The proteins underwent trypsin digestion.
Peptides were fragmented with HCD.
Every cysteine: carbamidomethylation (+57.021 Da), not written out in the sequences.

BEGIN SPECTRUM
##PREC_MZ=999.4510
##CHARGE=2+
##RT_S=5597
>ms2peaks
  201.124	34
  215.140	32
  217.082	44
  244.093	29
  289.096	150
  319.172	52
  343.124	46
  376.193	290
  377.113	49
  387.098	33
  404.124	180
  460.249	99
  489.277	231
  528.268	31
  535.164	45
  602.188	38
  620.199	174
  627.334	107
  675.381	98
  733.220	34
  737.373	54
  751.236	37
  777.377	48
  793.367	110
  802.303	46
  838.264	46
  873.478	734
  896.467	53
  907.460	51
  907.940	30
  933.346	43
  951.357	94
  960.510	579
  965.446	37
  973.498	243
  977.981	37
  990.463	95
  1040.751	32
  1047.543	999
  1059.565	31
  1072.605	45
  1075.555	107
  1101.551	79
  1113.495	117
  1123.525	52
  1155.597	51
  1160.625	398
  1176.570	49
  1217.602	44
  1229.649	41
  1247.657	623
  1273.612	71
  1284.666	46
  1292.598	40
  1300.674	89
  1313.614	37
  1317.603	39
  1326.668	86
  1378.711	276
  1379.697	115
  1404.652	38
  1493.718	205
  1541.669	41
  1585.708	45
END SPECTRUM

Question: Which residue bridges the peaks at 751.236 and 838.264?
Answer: Peak-to-peak difference 87.028; matches serine (S), residue mass 87.032.

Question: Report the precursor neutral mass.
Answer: 1996.887 Da, i.e. (m/z − 1.00728) × 2.

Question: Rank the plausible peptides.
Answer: SECQDMSLSSPTSVLGGSR, firm, 99%

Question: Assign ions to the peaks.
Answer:
m/z 201.124: internal SL
m/z 217.082: b2
m/z 244.093: internal QD
m/z 289.096: internal CQ
m/z 319.172: y3
m/z 376.193: y4
m/z 377.113: b3
m/z 404.124: internal CQD
m/z 489.277: y5
m/z 535.164: internal CQDM
m/z 602.188: b5-H2O
m/z 620.199: b5
m/z 675.381: y7
m/z 733.220: b6-H2O
m/z 751.236: b6
m/z 838.264: b7
m/z 873.478: y9
m/z 933.346: b8-H2O
m/z 951.357: b8
m/z 960.510: y10
m/z 1047.543: y11
m/z 1160.625: y12
m/z 1229.649: y13-H2O
m/z 1247.657: y13
m/z 1493.718: y15

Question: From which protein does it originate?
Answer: Pericentrin (PCNT, O95613), residues 2183 to 2201.

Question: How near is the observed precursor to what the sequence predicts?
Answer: The computed m/z is 999.4488; the error is therefore +2.2 ppm.

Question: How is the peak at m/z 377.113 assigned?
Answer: m/z 377.113 is due to b3, that is, the first 3 residues (SEC), charge 1+.

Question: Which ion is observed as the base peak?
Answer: m/z 1047.543 is y11: the last 11 residues (SSPTSVLGGSR), charge 1+.